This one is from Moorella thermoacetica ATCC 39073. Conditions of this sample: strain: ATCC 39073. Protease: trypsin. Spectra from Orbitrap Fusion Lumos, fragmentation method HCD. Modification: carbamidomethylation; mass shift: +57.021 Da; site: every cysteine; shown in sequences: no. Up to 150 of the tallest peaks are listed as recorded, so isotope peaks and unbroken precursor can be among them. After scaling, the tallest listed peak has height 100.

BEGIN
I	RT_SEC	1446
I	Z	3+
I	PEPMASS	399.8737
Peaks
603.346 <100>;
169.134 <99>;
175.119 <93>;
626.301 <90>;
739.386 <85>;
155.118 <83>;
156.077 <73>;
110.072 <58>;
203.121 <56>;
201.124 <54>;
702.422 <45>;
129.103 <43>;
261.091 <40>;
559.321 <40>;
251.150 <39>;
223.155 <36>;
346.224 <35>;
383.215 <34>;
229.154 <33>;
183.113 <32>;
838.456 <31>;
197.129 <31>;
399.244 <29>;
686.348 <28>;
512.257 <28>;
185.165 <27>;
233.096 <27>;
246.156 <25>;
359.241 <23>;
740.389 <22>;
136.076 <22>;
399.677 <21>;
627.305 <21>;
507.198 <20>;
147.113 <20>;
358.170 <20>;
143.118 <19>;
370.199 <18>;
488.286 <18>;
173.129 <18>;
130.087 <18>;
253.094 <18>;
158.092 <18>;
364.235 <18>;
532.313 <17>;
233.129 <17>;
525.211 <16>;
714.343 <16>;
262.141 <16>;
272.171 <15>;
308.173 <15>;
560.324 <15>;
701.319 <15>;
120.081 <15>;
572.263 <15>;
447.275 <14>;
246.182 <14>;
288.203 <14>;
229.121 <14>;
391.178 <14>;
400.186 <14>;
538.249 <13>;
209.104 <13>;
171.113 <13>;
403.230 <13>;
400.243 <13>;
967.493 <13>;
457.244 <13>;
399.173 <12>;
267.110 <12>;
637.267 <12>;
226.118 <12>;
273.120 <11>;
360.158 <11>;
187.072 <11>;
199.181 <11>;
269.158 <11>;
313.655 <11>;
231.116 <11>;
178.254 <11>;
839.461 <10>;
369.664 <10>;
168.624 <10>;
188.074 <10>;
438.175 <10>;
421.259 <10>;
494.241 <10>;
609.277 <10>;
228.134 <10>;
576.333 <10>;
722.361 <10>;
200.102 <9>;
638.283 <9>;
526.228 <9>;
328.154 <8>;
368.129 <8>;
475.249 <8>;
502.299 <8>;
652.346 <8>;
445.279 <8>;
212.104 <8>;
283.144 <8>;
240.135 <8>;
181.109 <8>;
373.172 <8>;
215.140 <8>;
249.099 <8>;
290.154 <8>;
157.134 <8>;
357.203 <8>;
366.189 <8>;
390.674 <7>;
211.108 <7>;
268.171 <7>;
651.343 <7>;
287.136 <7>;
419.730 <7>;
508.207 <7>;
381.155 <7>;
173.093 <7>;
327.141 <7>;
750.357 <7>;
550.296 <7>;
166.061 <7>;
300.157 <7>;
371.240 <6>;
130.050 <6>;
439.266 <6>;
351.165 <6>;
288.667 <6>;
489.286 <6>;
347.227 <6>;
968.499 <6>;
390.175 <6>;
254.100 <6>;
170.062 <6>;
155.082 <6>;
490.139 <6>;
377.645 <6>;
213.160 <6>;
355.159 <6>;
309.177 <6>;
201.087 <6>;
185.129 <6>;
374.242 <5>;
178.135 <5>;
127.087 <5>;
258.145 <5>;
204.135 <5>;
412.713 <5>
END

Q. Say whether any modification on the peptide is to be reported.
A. No, none to report.

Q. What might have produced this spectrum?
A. VMEVLNEHAR
Confidence: almost certain

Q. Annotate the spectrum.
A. 175.12 y1; 246.16 y2; 383.22 y3; 512.26 y4; 626.30 y5; 313.66 y5++; 739.39 y6; 370.20 y6++; 838.46 y7; 419.73 y7++; 967.49 y8; 231.12 b2; 360.16 b3; 686.35 b6; 158.09 y1-NH3; 366.19 y3-NH3; 494.24 y4-H2O; 609.28 y5-NH3; 722.36 y6-NH3; 475.25 y8-H2O++; 203.12 a2; 381.16 int NEH; 110.07 H immonium; 627.31 y5 M+1; 740.39 y6 M+1; 839.46 y7 M+1; 968.50 y8 M+1